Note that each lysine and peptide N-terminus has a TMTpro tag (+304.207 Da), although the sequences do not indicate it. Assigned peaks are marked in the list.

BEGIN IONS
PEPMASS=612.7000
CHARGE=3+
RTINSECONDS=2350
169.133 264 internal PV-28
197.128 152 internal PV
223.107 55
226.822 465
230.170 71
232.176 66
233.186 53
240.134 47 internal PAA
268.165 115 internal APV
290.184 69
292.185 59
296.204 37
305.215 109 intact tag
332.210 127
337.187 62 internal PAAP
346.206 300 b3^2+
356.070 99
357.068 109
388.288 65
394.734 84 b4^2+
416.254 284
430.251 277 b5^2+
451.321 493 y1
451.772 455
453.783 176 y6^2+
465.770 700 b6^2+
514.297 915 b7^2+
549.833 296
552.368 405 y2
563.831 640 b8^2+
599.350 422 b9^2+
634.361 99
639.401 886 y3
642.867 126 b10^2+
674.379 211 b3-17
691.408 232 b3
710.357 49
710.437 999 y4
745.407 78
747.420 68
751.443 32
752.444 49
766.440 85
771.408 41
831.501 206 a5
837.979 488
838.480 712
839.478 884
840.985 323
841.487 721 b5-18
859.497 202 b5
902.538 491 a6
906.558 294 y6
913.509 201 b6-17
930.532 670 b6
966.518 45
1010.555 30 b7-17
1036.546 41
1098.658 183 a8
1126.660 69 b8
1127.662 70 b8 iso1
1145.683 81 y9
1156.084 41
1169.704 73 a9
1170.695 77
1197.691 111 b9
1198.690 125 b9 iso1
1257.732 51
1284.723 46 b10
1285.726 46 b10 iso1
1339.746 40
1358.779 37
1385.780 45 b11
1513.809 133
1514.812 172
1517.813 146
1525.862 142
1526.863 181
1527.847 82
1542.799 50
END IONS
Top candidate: RTEPAAPVASTK, 99%
Theoretical neutral mass: 1835.0762 Da
Mass error: +1.1 ppm
Intensity explained: 64%
Bond coverage: 9 of 11
Residues whose order the peaks leave open: R1-E3

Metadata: The protease used was trypsin. Run on Orbitrap Fusion Lumos.